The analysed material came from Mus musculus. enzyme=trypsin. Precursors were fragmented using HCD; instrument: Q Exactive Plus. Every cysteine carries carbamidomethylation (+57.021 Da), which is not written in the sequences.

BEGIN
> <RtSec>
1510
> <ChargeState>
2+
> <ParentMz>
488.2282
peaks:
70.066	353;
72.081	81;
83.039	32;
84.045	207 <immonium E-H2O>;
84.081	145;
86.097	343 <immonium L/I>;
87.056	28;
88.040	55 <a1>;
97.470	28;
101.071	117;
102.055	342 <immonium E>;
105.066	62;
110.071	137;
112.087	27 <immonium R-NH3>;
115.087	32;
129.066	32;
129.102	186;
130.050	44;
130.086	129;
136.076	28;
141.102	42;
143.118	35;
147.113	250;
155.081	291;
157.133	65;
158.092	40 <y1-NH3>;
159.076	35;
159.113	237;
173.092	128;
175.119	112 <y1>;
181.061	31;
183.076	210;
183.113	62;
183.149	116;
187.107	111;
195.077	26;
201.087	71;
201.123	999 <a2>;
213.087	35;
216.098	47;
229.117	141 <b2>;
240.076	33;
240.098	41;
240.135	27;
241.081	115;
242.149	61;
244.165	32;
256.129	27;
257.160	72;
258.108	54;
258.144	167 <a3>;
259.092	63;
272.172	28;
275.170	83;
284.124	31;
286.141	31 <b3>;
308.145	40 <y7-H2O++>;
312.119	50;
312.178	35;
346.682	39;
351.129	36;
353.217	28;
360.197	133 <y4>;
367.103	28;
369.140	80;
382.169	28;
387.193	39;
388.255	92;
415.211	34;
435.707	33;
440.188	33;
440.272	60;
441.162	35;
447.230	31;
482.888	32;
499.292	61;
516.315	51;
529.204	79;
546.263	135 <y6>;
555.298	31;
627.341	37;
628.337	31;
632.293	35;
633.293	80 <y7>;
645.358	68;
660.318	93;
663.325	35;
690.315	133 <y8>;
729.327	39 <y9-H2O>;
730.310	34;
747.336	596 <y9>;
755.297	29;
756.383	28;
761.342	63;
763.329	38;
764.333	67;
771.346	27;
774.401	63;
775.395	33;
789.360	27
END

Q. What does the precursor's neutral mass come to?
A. 974.442 Da, from (m/z − 1.00728) × 2.

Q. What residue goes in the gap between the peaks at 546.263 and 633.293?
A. The gap is 87.030, which matches serine (S), residue mass 87.032.

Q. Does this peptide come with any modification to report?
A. No reportable modification.

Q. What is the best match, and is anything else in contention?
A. DLGGSGEGGAR (very strong, 99%)
Probably co-isolated: EAEEQLQK/2 at m/z 487.74, with 147.113: y1 | 201.087: b2 | 275.170: y2 | 388.255: y3 | 516.315: y4 | 645.358: y5 | 774.401: y6